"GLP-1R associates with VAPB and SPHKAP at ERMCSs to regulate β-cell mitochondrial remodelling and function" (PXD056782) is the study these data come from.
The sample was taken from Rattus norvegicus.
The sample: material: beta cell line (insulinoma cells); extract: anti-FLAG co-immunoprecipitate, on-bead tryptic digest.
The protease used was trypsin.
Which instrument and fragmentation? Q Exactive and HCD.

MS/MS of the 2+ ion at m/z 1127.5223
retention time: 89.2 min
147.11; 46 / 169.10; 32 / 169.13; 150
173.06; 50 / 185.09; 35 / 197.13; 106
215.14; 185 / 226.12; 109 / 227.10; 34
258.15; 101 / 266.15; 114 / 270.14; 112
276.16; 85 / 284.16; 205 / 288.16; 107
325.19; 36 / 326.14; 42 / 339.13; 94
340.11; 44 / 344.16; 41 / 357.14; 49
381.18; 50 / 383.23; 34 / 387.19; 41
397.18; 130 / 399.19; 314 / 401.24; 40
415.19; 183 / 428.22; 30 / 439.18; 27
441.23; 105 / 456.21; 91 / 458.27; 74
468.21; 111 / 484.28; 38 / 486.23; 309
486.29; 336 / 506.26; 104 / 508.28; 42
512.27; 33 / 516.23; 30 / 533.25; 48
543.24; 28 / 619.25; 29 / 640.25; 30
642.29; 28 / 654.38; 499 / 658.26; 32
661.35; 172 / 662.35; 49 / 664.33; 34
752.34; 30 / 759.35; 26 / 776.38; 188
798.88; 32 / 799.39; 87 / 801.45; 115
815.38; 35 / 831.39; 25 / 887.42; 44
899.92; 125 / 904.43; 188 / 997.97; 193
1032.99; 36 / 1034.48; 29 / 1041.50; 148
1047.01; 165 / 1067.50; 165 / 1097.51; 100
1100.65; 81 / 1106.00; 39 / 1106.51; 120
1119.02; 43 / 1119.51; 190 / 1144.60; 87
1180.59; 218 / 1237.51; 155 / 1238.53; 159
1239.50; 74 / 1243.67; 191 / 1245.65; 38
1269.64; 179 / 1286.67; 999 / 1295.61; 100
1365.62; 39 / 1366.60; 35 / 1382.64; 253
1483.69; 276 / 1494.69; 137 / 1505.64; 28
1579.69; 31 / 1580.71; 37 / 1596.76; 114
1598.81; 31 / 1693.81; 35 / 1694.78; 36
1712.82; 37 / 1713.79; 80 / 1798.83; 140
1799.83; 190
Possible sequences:
1. (carb)-ESPVSDLTSDLYQDKQEEK (very likely)
Mods: carbamylation on the N-terminus
Formula: C94H148N24O40
Error: +0.7 ppm
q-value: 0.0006
From protein: Microtubule-associated protein 1B (Map1b, P15205)
Position in protein: 1435-1453
Organism: Rattus norvegicus
Residues the ladder does not order: Q16-E17
Ions assigned:
internal PVSD	399.19
y12	1483.69
y11	1382.64
y9	1180.59
internal SPV	284.16
y17++	997.97
y15 isotope	1799.83
y6	776.38
y7	904.43
y5	661.35
y8	1067.50
y18++	1041.50
y15	1798.83
y15++	899.92
internal SPV-H2O	266.15
y13	1596.76
y2-H2O	258.15
y10	1295.61
b3-H2O	339.13
b4	456.21
y2	276.16
b1	173.06
b3	357.14
y4	533.25
y1	147.11
y7-NH3	887.42
parent-NH3++	1119.02
y3-H2O	387.19
y11-NH3	1365.62
y18-NH3++	1032.99
y14-NH3	1694.78
y14-H2O	1693.81
internal PVSDL	512.27
y13++	798.88
b6	658.26
b6-H2O	640.25
y4-NH3	516.23
a4	428.22
b5	543.24
y6-NH3	759.35